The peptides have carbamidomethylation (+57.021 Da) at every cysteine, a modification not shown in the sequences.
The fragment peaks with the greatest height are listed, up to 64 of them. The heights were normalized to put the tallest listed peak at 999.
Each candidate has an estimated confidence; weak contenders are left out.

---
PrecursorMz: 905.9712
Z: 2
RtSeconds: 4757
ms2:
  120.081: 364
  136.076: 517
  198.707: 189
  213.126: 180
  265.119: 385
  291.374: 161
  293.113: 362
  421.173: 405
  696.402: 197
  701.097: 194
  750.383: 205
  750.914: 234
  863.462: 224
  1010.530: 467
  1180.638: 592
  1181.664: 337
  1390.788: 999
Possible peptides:
1. YEQPLGLFINNEFVK (90%)
Calculated mass: 1809.9301 Da | Mass error: -1.3 ppm | Species: Aspergillus oryzae | Measured neutral mass: 1809.928 Da | Order taken from the database: Y1-E2, P4-L5, G6-L7, N10-K15
Fragment ions:
y6: 750.383
y7: 863.462
y8: 1010.530
y10: 1180.638
y12: 1390.788
b2: 293.113
b3: 421.173
y13-H2O 2+: 750.914
a2: 265.119
imm F: 120.081
imm Y: 136.076

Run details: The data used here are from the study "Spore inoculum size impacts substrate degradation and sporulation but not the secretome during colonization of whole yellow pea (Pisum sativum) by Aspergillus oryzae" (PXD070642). The study's record names Lathyrus oleraceus and Aspergillus oryzae RIB40. The sample: material: aqueous extract of colonized pea; time: 7 days; medium: whole yellow pea (solid-state fermentation). The enzyme used for digestion was trypsin. Acquisition was done on Orbitrap Exploris 480.